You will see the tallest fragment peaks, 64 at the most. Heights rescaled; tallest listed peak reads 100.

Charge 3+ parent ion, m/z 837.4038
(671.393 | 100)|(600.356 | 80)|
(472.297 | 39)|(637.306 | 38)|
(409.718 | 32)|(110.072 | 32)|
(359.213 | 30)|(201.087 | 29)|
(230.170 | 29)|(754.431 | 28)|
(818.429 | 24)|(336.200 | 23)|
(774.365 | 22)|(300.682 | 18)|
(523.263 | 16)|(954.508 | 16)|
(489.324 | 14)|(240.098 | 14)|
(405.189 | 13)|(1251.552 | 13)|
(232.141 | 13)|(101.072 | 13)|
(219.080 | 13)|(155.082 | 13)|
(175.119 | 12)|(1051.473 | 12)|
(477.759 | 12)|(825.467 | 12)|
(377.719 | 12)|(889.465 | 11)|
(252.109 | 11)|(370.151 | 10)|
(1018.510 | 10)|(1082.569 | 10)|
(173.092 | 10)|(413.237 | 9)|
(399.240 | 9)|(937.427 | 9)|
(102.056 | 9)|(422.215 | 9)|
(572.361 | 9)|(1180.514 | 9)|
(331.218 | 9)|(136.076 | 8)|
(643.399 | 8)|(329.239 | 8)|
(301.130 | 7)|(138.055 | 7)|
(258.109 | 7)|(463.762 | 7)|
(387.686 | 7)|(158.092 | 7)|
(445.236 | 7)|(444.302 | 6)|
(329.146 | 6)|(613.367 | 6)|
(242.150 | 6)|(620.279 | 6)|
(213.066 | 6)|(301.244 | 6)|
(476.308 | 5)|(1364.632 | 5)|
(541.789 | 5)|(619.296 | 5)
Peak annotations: 175.119 is y1 +R; 232.141 is y2 +G; 422.215 is y3 +W[+3.9949]; 523.263 is y4 +T; 637.306 is y5 +N; 774.365 is y6 +H; 387.686 is y6++; 937.427 is y7 +Y; 1051.473 is y8 +N; 1180.514 is y9 +E; 1251.552 is y10 +A; 1364.632 is y11 +L; 359.213 is b1 +[+229.1629]-E; 472.297 is b2 +L; 600.356 is b3 +Q; 671.393 is b4 +A; 818.429 is b5 +M[+15.9949]; 889.465 is b6 +A; 1018.510 is b7 +E; 158.092 is y1-NH3; 405.189 is y3-NH3; 619.296 is y5-H2O; 620.279 is y5-NH3; 754.431 is b5-CH4SO; 825.467 is b6-CH4SO; 954.508 is b7-CH4SO; 1082.569 is b8-CH4SO; 331.218 is a1; 444.302 is a2; 572.361 is a3; 643.399 is a4; 173.092 is internal-AE-CO; 201.087 is internal-AE; 219.080 is internal-AM[+15.9949]; 240.098 is internal-EQ-H2O; 242.150 is internal-LQ; 252.109 is internal-HN; 258.109 is internal-EQ; 301.130 is internal-YH; 329.146 is internal-AEQ; 101.072 is Imm-Q; 102.056 is Imm-E; 110.072 is Imm-H; 136.076 is Imm-Y; 230.170 is whole tag
Call: [+229.1629]-ELQAM[+15.9949]AEQLAENYHNTW[+3.9949]GR
Confidence in the match: strong
Alternatives: n/a
Chemical formula: C104[13C]4H165N30[15N]O36S
Mass error: +1.5 ppm
Explained intensity: 79%
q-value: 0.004
Protein: Ryanodine receptor 1 (Ryr1, E9PZQ0)
Taxon: Mus musculus
Observed mass: 2509.190 Da
Residues whose order the peaks leave open: none

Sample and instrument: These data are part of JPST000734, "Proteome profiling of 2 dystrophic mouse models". The origin of the sample is Mus musculus. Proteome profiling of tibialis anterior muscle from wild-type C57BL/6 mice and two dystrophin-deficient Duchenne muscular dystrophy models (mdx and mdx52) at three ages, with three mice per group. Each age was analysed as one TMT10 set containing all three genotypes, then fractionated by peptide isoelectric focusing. The sample: strain: C57BL/6 background; material: tibialis anterior muscle; health: mixed: healthy and Duchenne muscular dystrophy models; time: 16 weeks of age; multiplexed genotypes: wild type, mdx, mdx52 (3 mice each); fraction: IEF fraction 63. enzyme=trypsin. The fragmentation method was HCD, and the measurements were made on Q Exactive.